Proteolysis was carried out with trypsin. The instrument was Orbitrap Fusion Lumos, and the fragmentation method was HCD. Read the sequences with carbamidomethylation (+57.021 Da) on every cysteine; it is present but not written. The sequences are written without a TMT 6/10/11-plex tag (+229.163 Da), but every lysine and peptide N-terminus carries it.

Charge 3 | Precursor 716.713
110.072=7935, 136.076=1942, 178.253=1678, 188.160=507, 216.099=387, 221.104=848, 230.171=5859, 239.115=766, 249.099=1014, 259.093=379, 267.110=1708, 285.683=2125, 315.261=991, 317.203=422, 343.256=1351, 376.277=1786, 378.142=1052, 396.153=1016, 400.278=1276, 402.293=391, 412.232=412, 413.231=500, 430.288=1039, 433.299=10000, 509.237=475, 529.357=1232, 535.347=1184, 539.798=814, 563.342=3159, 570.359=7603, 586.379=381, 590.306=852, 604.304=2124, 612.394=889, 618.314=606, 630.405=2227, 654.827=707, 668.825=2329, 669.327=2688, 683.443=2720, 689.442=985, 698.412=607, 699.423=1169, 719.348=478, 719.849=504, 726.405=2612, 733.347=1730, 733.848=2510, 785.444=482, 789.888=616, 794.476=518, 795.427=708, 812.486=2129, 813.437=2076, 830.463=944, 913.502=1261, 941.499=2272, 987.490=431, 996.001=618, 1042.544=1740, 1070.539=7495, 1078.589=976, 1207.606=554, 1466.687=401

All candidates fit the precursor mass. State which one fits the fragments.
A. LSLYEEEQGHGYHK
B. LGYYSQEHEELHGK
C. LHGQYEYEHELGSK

Answer: B, LGYYSQEHEELHGK.

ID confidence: 99%
Assignments: y1 +K 376.277, y2 +G 433.299, y3 +H 570.359, y3^2+ 285.683, y4 +L 683.443, y5 +E 812.486, y7 +HE 1078.589, y7^2+ 539.798, b1 +L 343.256, b2 +G 400.278, b3 +Y 563.342, b4 +Y 726.405, b5 +S 813.437, b6 +Q 941.499, b7 +E 1070.539, b8 +H 1207.606, b8^2+ 604.304, b9^2+ +E 668.825, b10^2+ +E 733.347, b11^2+ +L 789.888, y5-H2O 794.476, b5-H2O 795.427, a1 315.261, a3 535.347, a4 698.412, a5 785.444, a6 913.502, a7 1042.544, int SQ 216.099, int EH-CO 239.115, int EH-H2O 249.099, int EE 259.093, int EH 267.110, int EHE-H2O 378.142, int EHE 396.153, int HEEL 509.237, imm(H) 110.072, imm(Y) 136.076, tag ion 230.171, b9^2+ isotope 669.327, b10^2+ isotope 733.848